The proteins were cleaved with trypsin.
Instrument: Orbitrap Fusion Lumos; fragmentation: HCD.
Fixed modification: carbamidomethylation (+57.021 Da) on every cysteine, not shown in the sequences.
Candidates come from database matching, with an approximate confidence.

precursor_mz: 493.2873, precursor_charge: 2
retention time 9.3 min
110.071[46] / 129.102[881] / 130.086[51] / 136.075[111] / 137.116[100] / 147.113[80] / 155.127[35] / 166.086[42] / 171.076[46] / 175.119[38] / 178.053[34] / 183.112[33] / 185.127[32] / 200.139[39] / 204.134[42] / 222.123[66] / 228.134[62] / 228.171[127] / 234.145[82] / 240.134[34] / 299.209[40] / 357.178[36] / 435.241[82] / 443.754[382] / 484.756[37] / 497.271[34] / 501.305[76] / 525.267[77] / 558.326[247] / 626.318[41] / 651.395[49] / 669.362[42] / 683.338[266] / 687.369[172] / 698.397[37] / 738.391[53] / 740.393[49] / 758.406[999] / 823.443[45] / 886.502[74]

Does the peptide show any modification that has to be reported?
Negative.

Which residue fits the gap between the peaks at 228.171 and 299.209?
The spacing of 71.038 matches alanine (A), whose residue mass is 71.037.

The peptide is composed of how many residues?
10 amino acid residues.

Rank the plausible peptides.
- VKAEGPGLSK (confidence 0.99)

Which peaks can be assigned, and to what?
y1-H2O+ at 129.102, y1-NH3+ at 130.086, y1+ at 147.113, int. KA at 200.139, b2+ at 228.171, y2+ at 234.145, b3+ at 299.209, y9-NH3++ at 435.241, y9++ at 443.754, y5+ at 501.305, y6+ at 558.326, y7-H2O+ at 669.362, y7+ at 687.369, y8-H2O+ at 740.393, y8+ at 758.406, y9+ at 886.502

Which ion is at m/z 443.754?
m/z: 443.754 | Ion: y9++ | Description: the last 9 residues (KAEGPGLSK), charge 2+